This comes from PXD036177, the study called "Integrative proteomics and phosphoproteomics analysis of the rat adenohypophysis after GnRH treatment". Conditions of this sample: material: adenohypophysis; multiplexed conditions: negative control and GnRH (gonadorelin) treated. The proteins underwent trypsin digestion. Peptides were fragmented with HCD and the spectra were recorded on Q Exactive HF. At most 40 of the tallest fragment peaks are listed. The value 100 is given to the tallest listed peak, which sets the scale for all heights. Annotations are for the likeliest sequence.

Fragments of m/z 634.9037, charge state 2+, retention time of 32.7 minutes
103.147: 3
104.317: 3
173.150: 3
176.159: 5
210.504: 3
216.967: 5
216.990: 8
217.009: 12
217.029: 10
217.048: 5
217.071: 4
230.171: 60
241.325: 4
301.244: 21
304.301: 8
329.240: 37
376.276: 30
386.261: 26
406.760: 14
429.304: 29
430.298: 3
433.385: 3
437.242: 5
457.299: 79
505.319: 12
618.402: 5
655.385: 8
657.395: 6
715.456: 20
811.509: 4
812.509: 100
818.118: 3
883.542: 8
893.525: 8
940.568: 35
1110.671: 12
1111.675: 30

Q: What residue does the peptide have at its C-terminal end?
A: K (lysine).

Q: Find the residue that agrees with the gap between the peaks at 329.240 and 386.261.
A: A residue mass of 57.021, that of glycine (G), matches the observed gap of 57.021.

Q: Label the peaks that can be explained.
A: y_1 +K(tmt) (376.276); y_2 +E (505.319); y_3 +L (618.402); y_4 +P (715.456); y_5 +P (812.509); y_5 2+ (406.760); y_6 +A (883.542); y_7 +G (940.568); b_1 +(tmt)-V (329.240); b_2 +G (386.261); b_3 +A (457.299); b_7 (893.525); a_1 (301.244); a_3 (429.304); internal PPLE (437.242); cleaved tag (230.171)

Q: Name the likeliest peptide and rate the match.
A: (tmt)-VGAPPLEK(tmt)
Chance of being right: 99%

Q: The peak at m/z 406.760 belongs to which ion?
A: Ion y_5 2+ is the peak at m/z 406.760: the last 5 residues (PPLEK), charge 2+.